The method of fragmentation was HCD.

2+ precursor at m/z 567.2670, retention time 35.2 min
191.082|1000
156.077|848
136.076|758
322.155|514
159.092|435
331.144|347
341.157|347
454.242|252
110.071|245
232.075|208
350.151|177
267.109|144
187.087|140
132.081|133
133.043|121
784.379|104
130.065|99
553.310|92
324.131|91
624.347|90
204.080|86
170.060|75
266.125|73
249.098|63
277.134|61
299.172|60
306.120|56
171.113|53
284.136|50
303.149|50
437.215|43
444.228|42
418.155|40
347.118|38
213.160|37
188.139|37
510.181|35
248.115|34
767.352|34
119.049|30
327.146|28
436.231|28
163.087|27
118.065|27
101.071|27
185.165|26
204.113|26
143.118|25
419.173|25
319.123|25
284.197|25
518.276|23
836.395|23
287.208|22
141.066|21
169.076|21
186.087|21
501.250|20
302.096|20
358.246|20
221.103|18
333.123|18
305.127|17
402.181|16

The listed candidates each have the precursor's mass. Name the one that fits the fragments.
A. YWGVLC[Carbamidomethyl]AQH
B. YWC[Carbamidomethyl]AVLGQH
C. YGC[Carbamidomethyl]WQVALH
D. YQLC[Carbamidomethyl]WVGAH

Answer: B

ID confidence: confident, 98%
Peak labels: y1 (156.077), y2 (284.136), y3 (341.157), y4 (454.242), y5 (553.310), y6 (624.347), y7 (784.379), b2 (350.151), b3 (510.181), y2-H2O (266.125), y2-NH3 (267.109), y3-NH3 (324.131), y4-H2O (436.231), y4-NH3 (437.215), y7-NH3 (767.352), a2 (322.155), int AV-CO (143.118), int AV (171.113), int VL-CO (185.165), int GQ (186.087), int C[Carbamidomethyl]A-CO (204.080), int VL (213.160), int C[Carbamidomethyl]A (232.075), int AVL (284.197), int LGQ (299.172), int WC[Carbamidomethyl]-CO (319.123), int C[Carbamidomethyl]AV (331.144), int WC[Carbamidomethyl] (347.118), int WC[Carbamidomethyl]A (418.155), int C[Carbamidomethyl]AVL (444.228), imm Q (101.071), imm H (110.071), imm C(cam) (133.043), imm Y (136.076), imm W (159.092)